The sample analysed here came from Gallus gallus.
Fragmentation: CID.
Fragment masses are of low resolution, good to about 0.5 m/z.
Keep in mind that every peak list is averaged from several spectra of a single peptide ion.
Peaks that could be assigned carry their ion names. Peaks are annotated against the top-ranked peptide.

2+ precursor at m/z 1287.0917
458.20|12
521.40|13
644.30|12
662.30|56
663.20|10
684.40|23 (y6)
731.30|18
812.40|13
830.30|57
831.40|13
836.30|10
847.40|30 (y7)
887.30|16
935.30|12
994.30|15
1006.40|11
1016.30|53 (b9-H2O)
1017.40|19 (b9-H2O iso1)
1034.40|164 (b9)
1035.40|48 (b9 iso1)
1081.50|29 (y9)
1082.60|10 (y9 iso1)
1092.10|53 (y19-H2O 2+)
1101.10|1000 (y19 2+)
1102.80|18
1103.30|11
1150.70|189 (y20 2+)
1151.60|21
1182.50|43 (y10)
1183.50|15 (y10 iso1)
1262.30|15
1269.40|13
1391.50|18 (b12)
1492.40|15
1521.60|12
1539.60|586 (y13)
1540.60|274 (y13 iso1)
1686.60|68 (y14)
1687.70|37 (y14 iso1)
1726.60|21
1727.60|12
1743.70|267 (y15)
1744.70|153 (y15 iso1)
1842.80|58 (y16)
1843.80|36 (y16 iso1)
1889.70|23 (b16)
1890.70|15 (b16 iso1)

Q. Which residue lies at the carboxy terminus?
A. K, that is, lysine.

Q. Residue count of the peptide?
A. Residue count: 22.

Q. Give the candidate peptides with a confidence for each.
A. C(+57.02)IVPTC(+57.02)VGFPMETSFYYSSVTK (confidence 0.99)

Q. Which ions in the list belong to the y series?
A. y6, y7, y9, y10, y13, y14, y15, y16, y19 and y20.